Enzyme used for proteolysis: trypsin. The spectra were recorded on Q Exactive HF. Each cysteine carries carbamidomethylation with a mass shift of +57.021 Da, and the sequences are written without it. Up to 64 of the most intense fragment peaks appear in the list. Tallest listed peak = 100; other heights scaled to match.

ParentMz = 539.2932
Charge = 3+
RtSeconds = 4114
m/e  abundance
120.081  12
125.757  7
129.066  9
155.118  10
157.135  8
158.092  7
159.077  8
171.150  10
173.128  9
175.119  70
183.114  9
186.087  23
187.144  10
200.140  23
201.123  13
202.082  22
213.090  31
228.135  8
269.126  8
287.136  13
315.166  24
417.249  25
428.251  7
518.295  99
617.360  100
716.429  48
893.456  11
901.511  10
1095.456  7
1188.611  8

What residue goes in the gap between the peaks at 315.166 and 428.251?
Subtraction gives 113.085, which matches the residue mass of leucine or isoleucine (L/I) (113.084).

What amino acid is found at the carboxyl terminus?
That is arginine (R).

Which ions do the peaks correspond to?
158.092 is y1-NH3; 159.077 is internal-TG; 173.128 is a2; 175.119 is y1; 183.114 is b2-H2O; 186.087 is internal-GQ; 200.140 is internal-NI-CO; 201.123 is b2; 202.082 is internal-SN; 228.135 is internal-NI; 287.136 is y2-NH3; 315.166 is b3; 417.249 is y3; 428.251 is b4; 518.295 is y4; 617.360 is y5; 716.429 is y6; 901.511 is y8; 1188.611 is y11

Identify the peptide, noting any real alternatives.
ISNIDATGQVVTLER (secure)

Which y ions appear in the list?
y1, y3, y4, y5, y6, y8 and y11.

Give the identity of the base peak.
It is y5 at m/z 617.360: the last 5 residues (VTLER), charge 1+.

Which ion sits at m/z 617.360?
m/z 617.360 is identified as y5, representing the last 5 residues (VTLER), charge 1+.

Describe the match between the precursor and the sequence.
Compared with the calculated m/z (539.2932), the error amounts to 0.0 ppm.